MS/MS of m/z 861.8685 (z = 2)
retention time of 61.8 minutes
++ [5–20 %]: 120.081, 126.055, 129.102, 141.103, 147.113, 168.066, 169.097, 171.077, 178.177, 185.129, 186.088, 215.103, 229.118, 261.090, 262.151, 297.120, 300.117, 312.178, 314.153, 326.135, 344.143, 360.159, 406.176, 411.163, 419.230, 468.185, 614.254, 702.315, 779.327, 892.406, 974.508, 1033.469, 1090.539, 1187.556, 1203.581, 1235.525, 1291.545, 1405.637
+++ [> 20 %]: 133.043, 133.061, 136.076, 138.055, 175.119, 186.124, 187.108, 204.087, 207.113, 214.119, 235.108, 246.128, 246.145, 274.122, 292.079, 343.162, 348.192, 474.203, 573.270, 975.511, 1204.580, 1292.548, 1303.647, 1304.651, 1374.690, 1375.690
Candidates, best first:
* NVEMVEGNQGQMC(+57.02)IN | firm
Theoretical neutral mass: 1721.7171 Da
Precursor mass error: +3.1 ppm
Share of listed intensity explained: 32%
Bond coverage: 8 of 14
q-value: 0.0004
Protein: Hexokinase-1 (Hk1, P17710)
Residues: 748-762
Termini: one end was not made by the enzyme
Residues the ladder does not order: N1-V2, G7-M12
Interpreted peaks: 343.16 = b(3), 214.12 = b(2), 186.12 = a(2), 474.20 = b(4), 133.06 = y(1), 246.15 = y(2), 573.27 = b(5), 133.04 = Imm-C(cam), 229.12 = y(2)-NH3, 360.16 = int(VEM), 406.18 = y(3), 702.32 = b(6), 326.14 = b(3)-NH3

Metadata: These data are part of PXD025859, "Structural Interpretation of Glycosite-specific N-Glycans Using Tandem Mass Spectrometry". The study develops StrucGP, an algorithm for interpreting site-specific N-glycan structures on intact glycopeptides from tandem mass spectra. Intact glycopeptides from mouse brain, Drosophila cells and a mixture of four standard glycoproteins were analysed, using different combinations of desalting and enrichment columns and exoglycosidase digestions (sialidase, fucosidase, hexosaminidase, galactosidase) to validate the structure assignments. Sample details: organism: Mus musculus; material: brain; treatment: hexosaminidase. Protein digestion was performed with trypsin. Instrument used: Orbitrap Fusion Lumos. Fragmentation used: HCD.